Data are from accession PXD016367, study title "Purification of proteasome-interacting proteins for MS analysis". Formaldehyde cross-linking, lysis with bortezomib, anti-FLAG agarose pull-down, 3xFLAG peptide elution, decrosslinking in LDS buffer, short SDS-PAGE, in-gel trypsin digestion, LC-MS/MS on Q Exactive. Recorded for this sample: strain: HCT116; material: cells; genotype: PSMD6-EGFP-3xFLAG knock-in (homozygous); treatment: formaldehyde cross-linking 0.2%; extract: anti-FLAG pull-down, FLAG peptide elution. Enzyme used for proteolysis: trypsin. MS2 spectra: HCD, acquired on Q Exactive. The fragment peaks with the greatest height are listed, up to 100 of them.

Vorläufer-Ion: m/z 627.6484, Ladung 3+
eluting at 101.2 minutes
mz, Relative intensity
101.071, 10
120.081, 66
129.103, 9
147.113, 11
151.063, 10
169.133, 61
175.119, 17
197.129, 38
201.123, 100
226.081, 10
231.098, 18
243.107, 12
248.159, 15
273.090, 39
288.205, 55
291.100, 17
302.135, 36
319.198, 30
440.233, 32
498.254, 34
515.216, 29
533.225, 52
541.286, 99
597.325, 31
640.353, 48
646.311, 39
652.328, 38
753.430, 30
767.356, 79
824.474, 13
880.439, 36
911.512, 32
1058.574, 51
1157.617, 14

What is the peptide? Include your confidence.
[Acetyl]-TM[Oxidation]LELLNQLDGFEATK
Probability: 0.90

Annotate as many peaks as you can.
- y7, 767.356
- imm. F, 120.081
- b4, 533.225
- b2-H2O, 273.090
- b5, 646.311
- y6, 652.328
- y8, 880.439
- internal EAT, 302.135
- y3, 319.198
- b4-H2O, 515.216
- b2, 291.100
- y2, 248.159
- y1, 147.113
- imm. Q, 101.071
- y1-H2O, 129.103

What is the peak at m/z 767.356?
That's y7 at m/z 767.356, in other words the last 7 residues (DGFEATK), charge 1+.

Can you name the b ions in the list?
b2, b4 and b5.

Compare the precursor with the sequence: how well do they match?
The calculated m/z is 627.6485, so the error is -0.2 ppm.

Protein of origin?
26S proteasome regulatory subunit 8 (PSMC5, P62195), residues 272 to 287.